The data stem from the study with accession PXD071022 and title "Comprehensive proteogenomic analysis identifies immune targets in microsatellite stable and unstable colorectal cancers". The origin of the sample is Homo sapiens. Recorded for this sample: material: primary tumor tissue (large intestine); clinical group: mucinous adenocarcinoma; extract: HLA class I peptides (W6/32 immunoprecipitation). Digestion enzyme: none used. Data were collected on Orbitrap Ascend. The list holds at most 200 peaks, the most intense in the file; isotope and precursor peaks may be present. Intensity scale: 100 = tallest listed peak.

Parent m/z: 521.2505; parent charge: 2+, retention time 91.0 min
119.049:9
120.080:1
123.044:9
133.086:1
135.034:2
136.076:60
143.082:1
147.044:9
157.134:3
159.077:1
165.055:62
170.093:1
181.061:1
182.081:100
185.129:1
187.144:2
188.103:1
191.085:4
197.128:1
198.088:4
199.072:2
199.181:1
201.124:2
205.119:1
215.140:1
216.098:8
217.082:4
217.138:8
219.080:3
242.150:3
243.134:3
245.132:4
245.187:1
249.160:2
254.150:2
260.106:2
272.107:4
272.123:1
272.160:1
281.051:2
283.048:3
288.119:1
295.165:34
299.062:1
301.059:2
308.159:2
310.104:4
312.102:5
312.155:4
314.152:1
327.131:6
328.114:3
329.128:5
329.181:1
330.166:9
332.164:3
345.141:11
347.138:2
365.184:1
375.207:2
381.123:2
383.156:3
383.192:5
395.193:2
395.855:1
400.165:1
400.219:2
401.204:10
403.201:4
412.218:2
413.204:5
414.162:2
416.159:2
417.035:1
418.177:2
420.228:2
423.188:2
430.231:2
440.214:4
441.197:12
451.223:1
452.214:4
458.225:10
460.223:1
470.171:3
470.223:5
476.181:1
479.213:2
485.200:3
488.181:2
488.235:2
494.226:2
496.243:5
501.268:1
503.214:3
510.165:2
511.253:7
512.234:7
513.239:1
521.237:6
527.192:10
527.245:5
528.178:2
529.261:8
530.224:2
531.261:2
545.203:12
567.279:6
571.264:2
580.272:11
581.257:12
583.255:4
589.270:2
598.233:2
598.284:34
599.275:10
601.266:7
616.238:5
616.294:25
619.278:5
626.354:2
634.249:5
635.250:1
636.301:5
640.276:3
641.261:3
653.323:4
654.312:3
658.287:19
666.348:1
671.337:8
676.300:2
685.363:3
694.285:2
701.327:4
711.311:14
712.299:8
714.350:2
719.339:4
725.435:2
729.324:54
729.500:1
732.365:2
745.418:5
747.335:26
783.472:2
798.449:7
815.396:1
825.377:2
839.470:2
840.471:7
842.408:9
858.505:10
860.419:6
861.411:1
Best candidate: QSEIASMLY, 0.99
Elemental formula: C45H72N10O16S
Precursor error: +1.5 ppm
From protein: KN motif and ankyrin repeat domain-containing protein 2 (KANK2, Q63ZY3)
Observed mass: 1040.486 Da
Fragment ions: 136.076 Imm-Y | 157.134 internal IA-CO | 159.077 internal AS | 182.081 y1 | 185.129 internal IA | 188.103 a2 | 191.085 internal SM-CO | 198.088 b2-H2O | 199.072 b2-NH3 | 215.140 internal EI-CO | 216.098 b2 | 217.082 internal SE | 217.138 internal ML-CO | 219.080 internal SM | 243.134 internal EI | 245.132 internal ML | 254.150 internal IAS-H2O | 272.160 internal IAS | 295.165 y2 | 312.155 internal SEI-H2O | 314.152 internal SML-H2O | 327.131 b3-H2O | 328.114 b3-NH3 | 330.166 internal SEI | 332.164 internal SML | 345.141 b3 | 401.204 internal SEIA | 403.201 internal IASM | 430.231 a4 | 440.214 b4-H2O | 441.197 b4-NH3 | 458.225 b4 | 501.268 a5 | 511.253 b5-H2O | 512.234 b5-NH3 | 513.239 b5-NH3 isotope | 529.261 b5 | 598.284 b6-H2O | 616.294 b6 | 719.339 a7 | 729.324 b7-H2O | 747.335 b7 | 842.408 b8-H2O | 860.419 b8